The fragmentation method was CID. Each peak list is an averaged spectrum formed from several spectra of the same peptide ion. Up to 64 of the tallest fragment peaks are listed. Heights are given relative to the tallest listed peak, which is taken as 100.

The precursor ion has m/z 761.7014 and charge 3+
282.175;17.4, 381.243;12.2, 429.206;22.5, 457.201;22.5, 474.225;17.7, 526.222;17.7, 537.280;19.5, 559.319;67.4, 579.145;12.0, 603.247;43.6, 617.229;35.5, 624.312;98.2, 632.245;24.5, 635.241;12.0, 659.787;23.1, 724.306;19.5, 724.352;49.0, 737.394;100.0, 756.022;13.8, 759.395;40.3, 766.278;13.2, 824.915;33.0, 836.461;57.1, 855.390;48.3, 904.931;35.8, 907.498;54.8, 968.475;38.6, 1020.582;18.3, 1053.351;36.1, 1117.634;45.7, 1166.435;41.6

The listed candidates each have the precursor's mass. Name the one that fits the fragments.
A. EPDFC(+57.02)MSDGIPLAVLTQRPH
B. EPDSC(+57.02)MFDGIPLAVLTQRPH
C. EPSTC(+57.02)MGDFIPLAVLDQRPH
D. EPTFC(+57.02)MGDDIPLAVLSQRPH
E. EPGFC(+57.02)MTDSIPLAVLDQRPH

Select D (EPTFC(+57.02)MGDDIPLAVLSQRPH). The b and y ions that match come to 1 for A, 1 for B, 1 for C, 15 for D and 1 for E.

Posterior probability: 99%
Explained peaks: 282.175: int(PLA), 381.243: int(PLAV), 457.201: b4-H2O, 537.280: y4, 559.319: y10++, 617.229: b5-H2O, 624.312: y5, 635.241: b5, 737.394: y6, 756.022: precursor-NH3+++, 759.395: y14++, 766.278: b6, 824.915: y15++, 836.461: y7, 904.931: y16++, 907.498: y8, 1020.582: y9, 1053.351: b9, 1117.634: y10, 1166.435: b10